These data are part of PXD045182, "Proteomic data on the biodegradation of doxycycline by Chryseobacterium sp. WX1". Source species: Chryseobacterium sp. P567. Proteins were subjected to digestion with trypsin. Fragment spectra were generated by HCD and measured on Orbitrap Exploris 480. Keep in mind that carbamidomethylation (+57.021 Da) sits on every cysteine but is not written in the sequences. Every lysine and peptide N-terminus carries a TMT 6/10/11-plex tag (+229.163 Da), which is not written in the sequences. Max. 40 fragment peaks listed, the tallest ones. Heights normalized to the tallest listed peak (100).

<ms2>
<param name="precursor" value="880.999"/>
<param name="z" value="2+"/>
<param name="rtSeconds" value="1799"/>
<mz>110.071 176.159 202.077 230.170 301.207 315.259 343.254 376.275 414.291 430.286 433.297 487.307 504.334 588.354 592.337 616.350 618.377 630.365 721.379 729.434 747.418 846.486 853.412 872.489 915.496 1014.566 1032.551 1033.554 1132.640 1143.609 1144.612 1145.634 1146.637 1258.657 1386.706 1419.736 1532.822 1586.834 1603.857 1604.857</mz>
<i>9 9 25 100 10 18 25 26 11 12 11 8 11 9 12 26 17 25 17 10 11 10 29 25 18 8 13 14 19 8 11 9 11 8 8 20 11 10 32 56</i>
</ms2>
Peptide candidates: {"LSGELGEVENQK": "fairly high"}
Mods: only the fixed ones
Intensity explained: 52%
Backbone bonds with an ion: 10 of 11
From protein: non-specific protein-tyrosine kinase (EG352_10420, A0AAD1DWC8)
Order not shown by the fragments: G6-E7
Marked peaks:
230.170	tag ion
315.259	a1
343.254	b1
376.275	y1
430.286	b2
487.307	b3
504.334	y2
588.354	a4
616.350	b4
618.377	y3
729.434	b5
747.418	y4
846.486	y5
915.496	b7
1014.566	b8
1032.551	y7
1033.554	y7 13C
1143.609	b9
1144.612	b9 13C
1145.634	y8
1146.637	y8 13C